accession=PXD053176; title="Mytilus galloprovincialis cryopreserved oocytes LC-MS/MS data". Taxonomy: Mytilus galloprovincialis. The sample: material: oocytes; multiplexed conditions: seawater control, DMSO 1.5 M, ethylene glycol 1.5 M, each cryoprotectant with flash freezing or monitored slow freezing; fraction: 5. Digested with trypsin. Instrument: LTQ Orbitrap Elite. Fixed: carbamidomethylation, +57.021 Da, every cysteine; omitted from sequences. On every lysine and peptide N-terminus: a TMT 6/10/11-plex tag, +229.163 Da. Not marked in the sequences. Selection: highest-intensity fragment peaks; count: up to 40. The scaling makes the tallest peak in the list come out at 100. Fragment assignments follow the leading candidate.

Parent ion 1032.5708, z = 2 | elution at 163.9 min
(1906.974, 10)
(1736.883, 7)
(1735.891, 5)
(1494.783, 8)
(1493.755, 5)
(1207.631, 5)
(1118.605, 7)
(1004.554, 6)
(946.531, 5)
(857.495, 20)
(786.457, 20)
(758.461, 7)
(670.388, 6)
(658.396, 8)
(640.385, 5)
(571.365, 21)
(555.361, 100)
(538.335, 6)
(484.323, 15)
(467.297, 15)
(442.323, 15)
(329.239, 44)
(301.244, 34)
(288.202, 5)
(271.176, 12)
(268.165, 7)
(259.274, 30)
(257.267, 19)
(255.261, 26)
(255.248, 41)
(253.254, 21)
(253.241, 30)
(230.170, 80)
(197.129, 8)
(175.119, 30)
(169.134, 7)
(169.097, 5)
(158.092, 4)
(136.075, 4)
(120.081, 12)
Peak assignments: 120.08 = imm(F); 136.08 = imm(Y); 158.09 = y1-NH3; 169.10 = AP internal; 169.13 = PV-CO internal; 175.12 = y1; 197.13 = PV internal; 230.17 = whole tag; 268.17 = APV internal; 271.18 = y2-NH3; 288.20 = y2; 301.24 = a1; 329.24 = b1; 442.32 = b2; 467.30 = y4-NH3; 484.32 = y4; 538.34 = y5-NH3; 555.36 = y5; 571.37 = b3; 640.39 = b4-H2O; 658.40 = b4; 670.39 = y6; 758.46 = a5; 786.46 = b5; 857.50 = b6; 946.53 = y8; 1004.55 = b7; 1118.61 = b8; 1735.89 = y15; 1736.88 = y15 M+1
Putative peptide: VIESQAFNYLDAPVLR
Probability correct: 0.99
Other possibilities: none found
Modified residues: only the fixed ones
Explained intensity: 73%
Bonds covered: 13 of 15
Taxon: Mytilus galloprovincialis